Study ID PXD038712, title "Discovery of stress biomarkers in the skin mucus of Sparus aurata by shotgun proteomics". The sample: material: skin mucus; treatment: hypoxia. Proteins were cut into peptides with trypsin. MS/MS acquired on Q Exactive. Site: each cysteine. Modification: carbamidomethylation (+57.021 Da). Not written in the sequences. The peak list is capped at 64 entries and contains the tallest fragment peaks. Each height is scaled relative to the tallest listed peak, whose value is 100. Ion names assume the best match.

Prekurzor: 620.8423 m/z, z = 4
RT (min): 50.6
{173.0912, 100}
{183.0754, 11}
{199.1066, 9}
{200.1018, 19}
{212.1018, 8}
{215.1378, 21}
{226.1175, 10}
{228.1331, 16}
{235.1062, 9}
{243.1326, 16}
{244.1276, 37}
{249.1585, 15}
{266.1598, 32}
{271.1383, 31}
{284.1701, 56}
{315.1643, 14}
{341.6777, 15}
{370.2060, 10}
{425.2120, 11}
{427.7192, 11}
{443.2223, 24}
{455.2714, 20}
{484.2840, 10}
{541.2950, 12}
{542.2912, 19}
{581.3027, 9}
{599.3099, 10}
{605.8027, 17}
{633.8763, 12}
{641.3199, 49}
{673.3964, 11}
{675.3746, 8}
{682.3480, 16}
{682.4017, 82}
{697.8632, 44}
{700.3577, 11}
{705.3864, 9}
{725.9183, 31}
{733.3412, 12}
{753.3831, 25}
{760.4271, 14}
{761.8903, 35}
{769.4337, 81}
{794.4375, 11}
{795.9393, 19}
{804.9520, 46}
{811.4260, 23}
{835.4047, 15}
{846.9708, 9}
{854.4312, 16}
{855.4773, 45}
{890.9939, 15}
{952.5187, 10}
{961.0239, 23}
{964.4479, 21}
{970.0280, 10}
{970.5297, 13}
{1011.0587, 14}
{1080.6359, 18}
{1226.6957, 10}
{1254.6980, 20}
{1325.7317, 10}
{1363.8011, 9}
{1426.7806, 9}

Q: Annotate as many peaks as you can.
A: 284.1701 -> y2, 484.2840 -> y4, 633.8763 -> y11^2, 1363.8011 -> y12, 682.4017 -> y12^2, 455.2714 -> y12^3, 725.9183 -> y13^2, 769.4337 -> y14^2, 804.9520 -> y15^2, 855.4773 -> y16^2, 890.9939 -> y17^2, 970.0280 -> y19^2, 173.0912 -> b2, 244.1276 -> b3, 315.1643 -> b4, 443.2223 -> b5, 542.2912 -> b6, 599.3099 -> b7, 700.3577 -> b8, 266.1598 -> y2-H2O, 673.3964 -> y12-H2O^2, 760.4271 -> y14-H2O^2, 795.9393 -> y15-H2O^2, 961.0239 -> y19-H2O^2, 226.1175 -> b3-H2O, 425.2120 -> b5-H2O, 581.3027 -> b7-H2O, 682.3480 -> b8-H2O, 753.3831 -> b9-H2O, 854.4312 -> b10-H2O, 199.1066 -> int. PT, 200.1018 -> int. AQ, 215.1378 -> int. IT, 228.1331 -> int. QV, 271.1383 -> int. AAQ, 370.2060 -> int. AAQV, 970.5297 -> y19^2+i

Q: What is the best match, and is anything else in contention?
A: TAAAQVGTATASSPTTTRPIITVHK
Certainty: secure

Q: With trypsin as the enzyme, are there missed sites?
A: No, none.

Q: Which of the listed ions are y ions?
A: y2, y4, y11, y12, y13, y14, y15, y16, y17 and y19.

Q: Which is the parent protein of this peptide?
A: Host cell factor 1 (hcfc1a, A0A671W569), residues 600 to 624.

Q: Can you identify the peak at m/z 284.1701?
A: The peak at m/z 284.1701 comes from y2, that is, the last 2 residues (HK), charge 1+.